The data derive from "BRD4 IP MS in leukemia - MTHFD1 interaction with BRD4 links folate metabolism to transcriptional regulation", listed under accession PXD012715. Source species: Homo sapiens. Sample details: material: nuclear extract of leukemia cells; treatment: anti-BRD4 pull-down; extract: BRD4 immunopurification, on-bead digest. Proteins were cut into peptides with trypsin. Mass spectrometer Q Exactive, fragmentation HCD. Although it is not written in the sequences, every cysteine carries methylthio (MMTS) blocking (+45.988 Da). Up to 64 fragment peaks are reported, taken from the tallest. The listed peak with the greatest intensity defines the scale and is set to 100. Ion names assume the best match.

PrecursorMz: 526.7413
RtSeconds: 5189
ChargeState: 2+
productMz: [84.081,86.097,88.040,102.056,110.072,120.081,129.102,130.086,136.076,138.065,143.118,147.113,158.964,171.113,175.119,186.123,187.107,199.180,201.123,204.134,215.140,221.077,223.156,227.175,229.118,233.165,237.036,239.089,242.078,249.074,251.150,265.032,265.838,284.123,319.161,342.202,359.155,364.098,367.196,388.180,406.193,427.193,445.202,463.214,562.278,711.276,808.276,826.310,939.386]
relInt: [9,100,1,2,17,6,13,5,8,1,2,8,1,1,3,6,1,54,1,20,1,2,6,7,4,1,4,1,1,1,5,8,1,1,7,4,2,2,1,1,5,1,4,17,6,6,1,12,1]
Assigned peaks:
y1 +K: 147.113
y2 +G: 204.134
y3 +D: 319.161
y4 +S: 406.193
y5 +G: 463.214
y6 +V: 562.278
y7 +C: 711.276
y8 +D: 826.310
y9 +I: 939.386
b2 +II: 227.175
b3 +D: 342.202
y1-H2O: 129.102
y1-NH3: 130.086
y2-H2O: 186.123
y2-NH3: 187.107
y4-H2O: 388.180
y5-H2O: 445.202
a2: 199.180
internal-ID-CO: 201.123
internal-CV-CO: 221.077
internal-ID: 229.118
internal-DC-CO: 237.036
internal-CV: 249.074
internal-DC: 265.032
internal-VGSD: 359.155
internal-DCV: 364.098
Imm-K-NH3: 84.081
Imm-L/I: 86.097
Imm-D: 88.040
Likeliest peptide: IIDCVGSDGK
Assignment confidence: confident, 99%
Lower-ranked matches: none
Formula: C42H73N11O16S2 | Monoisotopic mass: 1051.4678 Da | Share of listed intensity explained: 83% | Bond coverage: 9 of 9 | Protein's organism: Homo sapiens | Stretches of unproven order: none